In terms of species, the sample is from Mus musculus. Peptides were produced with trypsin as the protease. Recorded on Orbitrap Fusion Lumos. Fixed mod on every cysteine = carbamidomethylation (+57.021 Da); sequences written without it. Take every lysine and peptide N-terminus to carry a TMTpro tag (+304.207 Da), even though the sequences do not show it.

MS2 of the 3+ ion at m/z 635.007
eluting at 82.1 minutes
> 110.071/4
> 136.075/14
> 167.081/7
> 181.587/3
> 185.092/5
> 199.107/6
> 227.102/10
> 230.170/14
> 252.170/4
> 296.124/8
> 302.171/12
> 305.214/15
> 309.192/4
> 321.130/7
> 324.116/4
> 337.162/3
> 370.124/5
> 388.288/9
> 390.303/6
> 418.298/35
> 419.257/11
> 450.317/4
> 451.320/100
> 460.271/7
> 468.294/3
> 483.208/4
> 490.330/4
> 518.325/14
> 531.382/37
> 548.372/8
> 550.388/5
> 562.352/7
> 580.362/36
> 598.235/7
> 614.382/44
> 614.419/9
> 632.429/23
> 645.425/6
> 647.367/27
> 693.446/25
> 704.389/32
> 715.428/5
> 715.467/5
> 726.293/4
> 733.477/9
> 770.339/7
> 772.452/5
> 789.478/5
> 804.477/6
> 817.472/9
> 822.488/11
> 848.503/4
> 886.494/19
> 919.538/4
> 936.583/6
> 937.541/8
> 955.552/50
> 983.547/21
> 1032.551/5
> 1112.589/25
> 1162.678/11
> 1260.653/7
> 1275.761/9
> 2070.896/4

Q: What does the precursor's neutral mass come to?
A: (m/z − 1.00728) × 3 = 1901.999 Da.

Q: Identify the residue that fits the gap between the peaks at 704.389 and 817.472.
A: Difference 113.083, in line with leucine or isoleucine (L/I) (residue mass 113.084).

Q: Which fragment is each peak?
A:
451.32  y1 +K
580.36  y2 +E
693.45  y3 +L
822.49  y4 +E
919.54  y5 +P
460.27  y5++
419.26  b1 +N
518.33  b2 +V
647.37  b3 +E
704.39  b4 +G
817.47  b5 +I
562.35  y2-H2O
804.48  y4-H2O
886.49  b6-H3PO4
983.55  b7-H3PO4
1112.59  b8-H3PO4
490.33  a2
789.48  a5
199.11  internal-PE-CO
227.10  internal-PE
305.21  tag ion

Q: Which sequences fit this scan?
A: NVEGIS[Phospho]PELEK, probability 99%

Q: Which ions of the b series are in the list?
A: b1, b2, b3, b4 and b5.

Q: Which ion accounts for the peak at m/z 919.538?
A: mz=919.538; ion=y5; description=the last 5 residues (PELEK), charge 1+

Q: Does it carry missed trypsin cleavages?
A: No, none.

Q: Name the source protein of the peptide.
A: Glucocorticoid-induced transcript 1 protein (Glcci1, Q8K3I9), residues 288 to 298.